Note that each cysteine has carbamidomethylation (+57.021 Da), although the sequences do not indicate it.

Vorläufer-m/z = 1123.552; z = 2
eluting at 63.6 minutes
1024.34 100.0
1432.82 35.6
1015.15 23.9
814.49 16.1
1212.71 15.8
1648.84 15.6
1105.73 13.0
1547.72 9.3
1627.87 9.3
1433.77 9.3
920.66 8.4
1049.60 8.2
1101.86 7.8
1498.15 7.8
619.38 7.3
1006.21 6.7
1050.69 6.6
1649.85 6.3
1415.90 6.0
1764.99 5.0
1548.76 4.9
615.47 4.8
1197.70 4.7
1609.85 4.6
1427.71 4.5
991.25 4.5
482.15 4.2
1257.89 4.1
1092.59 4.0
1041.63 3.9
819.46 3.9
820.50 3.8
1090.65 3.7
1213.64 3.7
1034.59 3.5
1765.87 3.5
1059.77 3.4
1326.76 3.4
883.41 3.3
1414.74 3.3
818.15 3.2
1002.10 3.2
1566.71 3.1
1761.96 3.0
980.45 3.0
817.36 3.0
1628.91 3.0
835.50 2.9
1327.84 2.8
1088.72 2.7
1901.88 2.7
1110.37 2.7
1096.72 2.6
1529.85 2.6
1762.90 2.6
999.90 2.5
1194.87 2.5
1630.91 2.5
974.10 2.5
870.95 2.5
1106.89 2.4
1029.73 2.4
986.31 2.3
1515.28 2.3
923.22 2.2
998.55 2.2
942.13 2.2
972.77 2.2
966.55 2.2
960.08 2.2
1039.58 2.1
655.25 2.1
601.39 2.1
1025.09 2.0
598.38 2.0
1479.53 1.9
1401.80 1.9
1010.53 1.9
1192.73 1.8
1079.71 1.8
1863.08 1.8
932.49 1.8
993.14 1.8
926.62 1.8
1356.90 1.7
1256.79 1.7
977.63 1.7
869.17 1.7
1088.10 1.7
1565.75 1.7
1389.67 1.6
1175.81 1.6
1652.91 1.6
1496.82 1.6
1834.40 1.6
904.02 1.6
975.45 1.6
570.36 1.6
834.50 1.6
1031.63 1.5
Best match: AKPSTLTDGYYETSIHSFTK
ID confidence: 99%
Molecular formula: C101H152N24O34 | Bonds covered: 11 of 19 | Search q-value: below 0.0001 | Source protein: Xanthine phosphoribosyltransferase (xpt, A6QE68) | Measured neutral mass: 2245.089 Da | Order not shown by the fragments: A1-K2, P3-T5, G9-Y10, S14-I15, S17-K20
Peak identities: 601.39 -> y5-H2O, 619.38 -> y5, 814.49 -> b8, 819.46 -> y7, 920.66 -> y8, 1015.15 -> y18-H2O^2, 1024.34 -> y18^2, 1034.59 -> b10, 1049.60 -> y9, 1050.69 -> y9 iso1, 1197.70 -> b11, 1212.71 -> y10, 1213.64 -> y10 iso1, 1326.76 -> b12, 1327.84 -> b12 iso1, 1414.74 -> y12-H2O, 1427.71 -> b13, 1432.82 -> y12, 1433.77 -> y12 iso1, 1496.82 -> b14-H2O, 1529.85 -> y13-H2O, 1547.72 -> y13, 1548.76 -> y13 iso1, 1609.85 -> b15-H2O, 1627.87 -> b15, 1628.91 -> b15 iso1, 1630.91 -> y14-H2O, 1648.84 -> y14, 1649.85 -> y14 iso1, 1761.96 -> y15, 1762.90 -> y15 iso1, 1764.99 -> b16, 1765.87 -> b16 iso1

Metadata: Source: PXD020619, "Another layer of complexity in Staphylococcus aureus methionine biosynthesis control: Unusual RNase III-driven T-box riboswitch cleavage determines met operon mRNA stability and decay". The sample analysed here came from Staphylococcus aureus subsp. aureus str. Newman. Sample details: strain: Newman; material: cells; medium: chemically defined medium without methionine; treatment: methionine addition after methionine deprivation; dose: 10 mM methionine; time: 240 min after methionine addition; method: Orbitrap Elite, label-free. Protease: trypsin. Precursor fragmentation: CID. Fragment tolerance: 0.5 m/z.